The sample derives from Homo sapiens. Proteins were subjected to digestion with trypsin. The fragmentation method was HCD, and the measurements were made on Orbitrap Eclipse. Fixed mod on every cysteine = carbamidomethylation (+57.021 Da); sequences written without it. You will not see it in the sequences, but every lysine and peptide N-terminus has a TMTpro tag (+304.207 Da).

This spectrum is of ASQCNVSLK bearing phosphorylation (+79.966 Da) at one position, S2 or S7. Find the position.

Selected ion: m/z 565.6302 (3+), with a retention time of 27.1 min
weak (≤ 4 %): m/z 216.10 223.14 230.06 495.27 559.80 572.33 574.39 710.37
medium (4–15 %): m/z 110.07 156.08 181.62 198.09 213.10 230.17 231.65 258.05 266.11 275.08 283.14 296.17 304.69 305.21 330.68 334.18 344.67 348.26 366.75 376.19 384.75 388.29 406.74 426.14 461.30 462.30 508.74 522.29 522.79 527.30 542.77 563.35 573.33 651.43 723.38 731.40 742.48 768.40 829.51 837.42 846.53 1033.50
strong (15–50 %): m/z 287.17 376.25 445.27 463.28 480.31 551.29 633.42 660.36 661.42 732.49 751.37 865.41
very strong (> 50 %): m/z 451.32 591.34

The residue carrying it is S7: ASQCNVS[+79.9663]LK. Ion evidence (b2 at 463.28, b3 at 591.34 and b5 at 865.41) fits S7, not S2.

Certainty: 99%
Marked peaks: 451.32 y1; 591.34 b3; 376.25 b1; 633.42 y3-H3PO4; 463.28 b2; 865.41 b5; 751.37 b4; 732.49 y4-H3PO4; 445.27 b2-H2O; 305.21 intact tag; 563.35 a3; 573.33 b3-H2O; 723.38 a4; 275.08 internal-CN; 731.40 y3; 348.26 a1; 1033.50 b7-H3PO4; 846.53 y5-H3PO4; 198.09 internal-SQ-H2O; 837.42 a5; 366.75 y4-H3PO4^2; 216.10 internal-SQ